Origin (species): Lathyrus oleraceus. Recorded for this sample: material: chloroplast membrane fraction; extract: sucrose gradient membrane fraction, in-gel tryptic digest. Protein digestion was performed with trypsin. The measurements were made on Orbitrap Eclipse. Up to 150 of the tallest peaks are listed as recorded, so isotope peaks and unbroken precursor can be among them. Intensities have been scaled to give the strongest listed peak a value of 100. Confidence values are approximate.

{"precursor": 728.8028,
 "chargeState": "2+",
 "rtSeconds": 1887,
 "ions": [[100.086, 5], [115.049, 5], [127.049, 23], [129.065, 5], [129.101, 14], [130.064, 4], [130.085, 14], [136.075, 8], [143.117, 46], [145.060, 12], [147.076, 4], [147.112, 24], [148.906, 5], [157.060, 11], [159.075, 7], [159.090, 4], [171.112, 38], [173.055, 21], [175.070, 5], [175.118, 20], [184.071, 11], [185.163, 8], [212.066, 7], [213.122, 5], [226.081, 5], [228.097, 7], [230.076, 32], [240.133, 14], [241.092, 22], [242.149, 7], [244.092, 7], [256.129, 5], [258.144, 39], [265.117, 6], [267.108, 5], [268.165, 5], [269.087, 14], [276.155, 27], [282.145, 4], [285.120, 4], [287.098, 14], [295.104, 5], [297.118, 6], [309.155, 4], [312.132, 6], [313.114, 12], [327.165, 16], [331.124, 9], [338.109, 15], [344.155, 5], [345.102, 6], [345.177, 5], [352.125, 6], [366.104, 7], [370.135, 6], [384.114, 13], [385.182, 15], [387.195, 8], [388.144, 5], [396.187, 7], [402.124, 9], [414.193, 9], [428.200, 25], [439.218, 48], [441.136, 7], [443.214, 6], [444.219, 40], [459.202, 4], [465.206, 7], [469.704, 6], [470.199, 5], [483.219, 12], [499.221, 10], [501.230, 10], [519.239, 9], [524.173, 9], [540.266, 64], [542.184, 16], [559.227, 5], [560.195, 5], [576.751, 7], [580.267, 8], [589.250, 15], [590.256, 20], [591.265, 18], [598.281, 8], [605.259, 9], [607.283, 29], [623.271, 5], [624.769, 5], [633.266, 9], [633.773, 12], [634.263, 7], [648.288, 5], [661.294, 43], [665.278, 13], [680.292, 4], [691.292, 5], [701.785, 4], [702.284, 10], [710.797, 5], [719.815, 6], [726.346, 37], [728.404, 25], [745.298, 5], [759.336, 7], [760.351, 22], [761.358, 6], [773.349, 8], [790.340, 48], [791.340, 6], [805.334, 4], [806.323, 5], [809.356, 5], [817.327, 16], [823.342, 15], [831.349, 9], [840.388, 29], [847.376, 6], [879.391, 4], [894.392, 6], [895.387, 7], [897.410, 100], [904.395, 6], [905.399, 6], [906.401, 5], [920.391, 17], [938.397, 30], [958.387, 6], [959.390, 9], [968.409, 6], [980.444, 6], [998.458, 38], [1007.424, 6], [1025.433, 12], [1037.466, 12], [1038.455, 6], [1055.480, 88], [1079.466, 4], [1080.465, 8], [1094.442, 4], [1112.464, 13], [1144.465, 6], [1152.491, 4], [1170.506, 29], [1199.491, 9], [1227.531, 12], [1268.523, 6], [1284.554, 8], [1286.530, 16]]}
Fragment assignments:
m/z 147.112: y1 +K
m/z 276.155: y2 +E
m/z 439.218: y3 +Y
m/z 540.266: y4 +T
m/z 726.346: y5 +W
m/z 840.388: y6 +N
m/z 897.410: y7 +G
m/z 998.458: y8 +T
m/z 1055.480: y9 +G
m/z 1170.506: y10 +D
m/z 1227.531: y11 +G
m/z 1284.554: y12 +G
m/z 173.055: b2 +GD
m/z 230.076: b3 +G
m/z 287.098: b4 +G
m/z 402.124: b5 +D
m/z 560.195: b7 +GT
m/z 129.101: y1-H2O
m/z 130.085: y1-NH3
m/z 258.144: y2-H2O
m/z 879.391: y7-H2O
m/z 980.444: y8-H2O
m/z 1037.466: y9-H2O
m/z 1038.455: y9-NH3
m/z 519.239: y9-H2O++
m/z 1152.491: y10-H2O
m/z 576.751: y10-H2O++
m/z 605.259: y11-H2O++
m/z 633.773: y12-H2O++
m/z 691.292: y13-H2O++
m/z 212.066: b3-H2O
m/z 269.087: b4-H2O
m/z 384.114: b5-H2O
m/z 441.136: b6-H2O
m/z 542.184: b7-H2O
m/z 145.060: a2
m/z 115.049: int(GG)
m/z 159.075: int(GT)
m/z 265.117: int(TY)
m/z 331.124: int(GDGT)
m/z 345.102: int(DGGD)
m/z 459.202: int(TGNW)
m/z 136.075: immonium Y
m/z 159.090: immonium W
Candidate: GDGGDGTGNWTYEK, probability 0.99
Chemical formula: C61H85N17O25
Mass error: +0.5 ppm
Explained intensity: 43%
From protein: Photosynthetic NDH subunit of subcomplex B 4, chloroplastic (KIW84_055528, A0A9D5AJV8)
Position in protein: 190-203
Stretches of unproven order: G1-D2